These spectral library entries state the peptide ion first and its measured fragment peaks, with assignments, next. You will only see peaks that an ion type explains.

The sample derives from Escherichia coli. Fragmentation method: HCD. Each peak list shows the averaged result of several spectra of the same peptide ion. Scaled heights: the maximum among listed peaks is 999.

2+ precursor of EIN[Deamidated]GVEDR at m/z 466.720
(72.081,677) "V immonium"
(84.045,175) "E-H2O immonium"
(86.097,999) "L/I immonium"
(88.040,51) "D immonium"
(102.055,178) "a1"
(112.087,75) "R-NH3 immonium"
(158.092,67) "y1-NH3"
(175.119,454) "y1"
(215.139,904) "a2"
(225.123,164) "b2-H2O"
(243.133,64) "b2"
(259.632,42) "y4 2+"
(290.145,224) "y2"
(345.656,53) "y6 2+"
(397.171,75) "b4-H2O"
(419.188,415) "y3"
(518.258,156) "y4"
(575.278,277) "y5"
(672.293,56) "y6-H2O"
(673.279,86) "y6-NH3"
(690.305,716) "y6"
Confidence: 99%

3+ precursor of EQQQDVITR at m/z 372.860
(129.113,41) "R immonium"
(158.092,216) "y1-NH3"
(175.119,999) "y1"
(230.115,54) "a2"
(240.098,437) "b2-H2O"
(258.109,60) "b2"
(259.139,216) "y2-NH3"
(276.166,506) "y2"
(368.156,192) "b3-H2O"
(371.240,44) "y3-H2O"
(385.184,38) "int. QQQ"
(386.164,45) "b3"
(389.250,905) "y3"
(488.323,148) "y4"
(603.350,42) "y5"
Confidence: 99%

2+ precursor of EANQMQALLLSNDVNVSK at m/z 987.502
(147.113,289) "y1"
(173.092,181) "a2"
(183.076,512) "b2-H2O"
(201.087,212) "b2"
(216.134,171) "y2-H2O"
(234.145,902) "y2"
(297.119,999) "b3-H2O"
(298.212,142) "int. ALL"
(314.145,603) "int. ANQ"
(315.129,221) "b3"
(317.109,501) "int. SND"
(331.142,220) "int. MQA"
(333.213,271) "y3"
(374.149,149) "int. NQM"
(416.177,204) "int. SNDV"
(425.179,760) "b4-H2O"
(426.166,229) "b4-NH3"
(430.192,214) "int. LSND"
(443.188,459) "b4"
(445.189,234) "int. ANQM"
(447.257,733) "y4"
(546.326,359) "y5"
(556.214,377) "b5-H2O"
(574.232,213) "b5"
(661.348,189) "y6"
(755.313,355) "b7-H2O"
(756.306,196) "b7-H2O 13C"
(775.393,217) "y7"
(862.426,822) "y8"
(975.512,588) "y9"
(1088.594,501) "y10"
(1201.675,323) "y11"
(1272.718,307) "y12"
(1383.746,175) "y13-NH3"
(1400.766,218) "y13"
(1531.802,129) "y14"
(1532.813,147) "y14 13C"
Confidence: 99%

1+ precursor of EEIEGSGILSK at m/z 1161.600
(86.097,763) "L/I immonium"
(234.145,542) "y2"
(259.092,303) "b2"
(347.228,904) "y3"
(517.333,400) "y5"
(661.382,999) "y7"
(684.281,537) "b7-H2O"
(702.292,960) "b7"
(797.365,311) "b8-H2O"
(815.374,726) "b8"
(1143.578,852) "precursor-H2O"
Confidence: 99%

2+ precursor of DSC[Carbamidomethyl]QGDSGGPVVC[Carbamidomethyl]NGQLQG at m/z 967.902
(101.071,244) "Q immonium"
(133.043,388) "C(cam) immonium"
(187.072,848) "y2-NH3"
(204.098,999) "y2"
(275.081,162) "int. C[Carbamidomethyl]N"
(289.096,308) "int. C[Carbamidomethyl]Q"
(317.182,559) "y3"
(332.101,232) "int. C[Carbamidomethyl]NG"
(345.086,445) "b3-H2O"
(363.096,245) "b3"
(413.215,184) "int. NGQL"
(460.161,608) "int. C[Carbamidomethyl]NGQ"
(461.150,279) "int. C[Carbamidomethyl]QGD"
(491.156,203) "b4"
(663.203,249) "b6"
(750.234,241) "b7"
(776.333,459) "y7"
(846.266,232) "b9-H2O"
(864.275,340) "b9"
(875.401,296) "y8"
(958.905,160) "precursor-H2O 2+"
(1042.389,267) "b11-H2O"
(1060.398,512) "b11"
(1071.521,212) "y10"
(1141.451,238) "b12-H2O"
(1159.464,483) "b12"
Confidence: 99%

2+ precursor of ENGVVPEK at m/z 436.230
(102.055,102) "a1"
(129.102,458) "y1-H2O"
(130.087,118) "y1-NH3"
(147.113,230) "y1"
(226.083,160) "b2-H2O"
(227.065,21) "b2-NH3"
(244.093,28) "b2"
(258.145,59) "y2-H2O"
(276.155,83) "y2"
(283.104,50) "b3-H2O"
(301.116,23) "b3"
(326.172,25) "int. VPE"
(355.197,38) "y3-H2O"
(373.208,999) "y3"
(382.172,150) "b4-H2O"
(454.266,30) "y4-H2O"
(472.277,464) "y4"
(571.348,26) "y5"
(628.367,185) "y6"
(742.411,29) "y7"
Confidence: 99%